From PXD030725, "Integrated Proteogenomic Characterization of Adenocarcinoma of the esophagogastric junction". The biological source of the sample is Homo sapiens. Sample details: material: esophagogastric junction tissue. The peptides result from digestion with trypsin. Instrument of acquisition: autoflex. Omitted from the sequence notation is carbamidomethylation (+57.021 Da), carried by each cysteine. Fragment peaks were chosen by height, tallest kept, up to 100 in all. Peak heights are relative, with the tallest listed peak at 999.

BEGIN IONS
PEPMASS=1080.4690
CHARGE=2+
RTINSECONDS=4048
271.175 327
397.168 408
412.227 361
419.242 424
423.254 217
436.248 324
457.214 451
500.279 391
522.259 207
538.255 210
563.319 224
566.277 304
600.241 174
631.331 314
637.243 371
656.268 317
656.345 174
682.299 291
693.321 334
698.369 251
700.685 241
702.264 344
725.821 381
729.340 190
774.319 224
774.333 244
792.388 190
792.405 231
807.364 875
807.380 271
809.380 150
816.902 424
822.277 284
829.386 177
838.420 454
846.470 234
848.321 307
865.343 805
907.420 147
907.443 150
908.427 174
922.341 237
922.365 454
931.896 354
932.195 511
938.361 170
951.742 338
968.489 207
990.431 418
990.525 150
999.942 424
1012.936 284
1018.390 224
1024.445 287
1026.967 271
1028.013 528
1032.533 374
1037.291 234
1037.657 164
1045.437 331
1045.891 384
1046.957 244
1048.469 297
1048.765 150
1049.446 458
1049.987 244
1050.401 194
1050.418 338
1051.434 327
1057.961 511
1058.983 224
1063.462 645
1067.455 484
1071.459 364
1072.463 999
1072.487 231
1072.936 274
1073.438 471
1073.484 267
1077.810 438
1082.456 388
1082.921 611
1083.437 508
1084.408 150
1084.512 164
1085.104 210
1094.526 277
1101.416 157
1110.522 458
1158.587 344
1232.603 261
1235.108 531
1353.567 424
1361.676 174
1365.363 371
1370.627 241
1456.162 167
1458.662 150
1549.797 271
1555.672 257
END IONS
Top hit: unassigned